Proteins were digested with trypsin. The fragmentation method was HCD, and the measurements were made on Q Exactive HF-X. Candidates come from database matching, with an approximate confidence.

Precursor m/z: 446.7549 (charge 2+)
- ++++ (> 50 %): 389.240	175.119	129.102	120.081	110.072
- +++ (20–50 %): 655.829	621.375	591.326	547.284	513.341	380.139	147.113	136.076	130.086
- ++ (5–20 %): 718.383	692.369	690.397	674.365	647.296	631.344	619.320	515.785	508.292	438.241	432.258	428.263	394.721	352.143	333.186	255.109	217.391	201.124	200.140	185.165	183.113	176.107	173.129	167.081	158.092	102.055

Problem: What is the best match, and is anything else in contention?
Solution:
1. DRLSFVR (99%)

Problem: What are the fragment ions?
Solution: 175.12 y1 | 508.29 y4 | 621.38 y5 | 389.24 y6^2 | 619.32 b5 | 718.38 b6 | 158.09 y1-NH3 | 255.11 b2-NH3 | 591.33 a5 | 690.40 a6 | 438.24 parent-NH3^2 | 120.08 immonium F

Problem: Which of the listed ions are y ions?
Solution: y1, y4, y5 and y6.